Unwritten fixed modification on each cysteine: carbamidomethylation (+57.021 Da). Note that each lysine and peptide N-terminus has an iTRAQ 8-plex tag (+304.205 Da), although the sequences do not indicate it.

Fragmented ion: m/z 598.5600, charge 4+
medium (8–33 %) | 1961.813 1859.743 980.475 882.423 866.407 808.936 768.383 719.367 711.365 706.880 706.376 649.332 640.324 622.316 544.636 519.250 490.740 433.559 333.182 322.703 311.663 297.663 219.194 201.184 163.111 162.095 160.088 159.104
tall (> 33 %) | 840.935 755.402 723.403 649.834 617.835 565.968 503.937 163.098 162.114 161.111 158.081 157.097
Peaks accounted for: 519.250 is y4, 719.367 is y6 +SI, 866.407 is y7 +M[+15.9949], 706.880 is y9^2+ +NK, 755.402 is y10^2+ +P, 503.937 is y10^3+, 840.935 is y12^2+ +GN, 640.324 is b3 +SM[+15.9949]T, 711.365 is b4 +A, 768.383 is b5 +G, 882.423 is b6 +N, 723.403 is y10-CH4SO^2+, 808.936 is y12-CH4SO^2+, 622.316 is b3-H2O
Call: SM[+15.9949]TAGNPNKM[+15.9949]SIQSER 99%
PTMs: oxidation on M2 and oxidation on M10; Theoretical neutral mass: 2390.2144 Da; Share of listed intensity explained: 33%; Cleavages seen: 8 of 15; Observed mass: 2390.211 Da; Order taken from the database: S1-T3, N8-K9, S11-I12, Q13-R16

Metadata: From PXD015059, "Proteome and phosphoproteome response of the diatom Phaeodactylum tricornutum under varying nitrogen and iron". Source organism: Phaeodactylum tricornutum. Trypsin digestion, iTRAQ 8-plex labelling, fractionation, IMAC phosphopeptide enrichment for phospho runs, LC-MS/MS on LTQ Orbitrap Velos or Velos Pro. Sample conditions: material: cells; fraction: fraction 1. Run on LTQ Orbitrap Velos.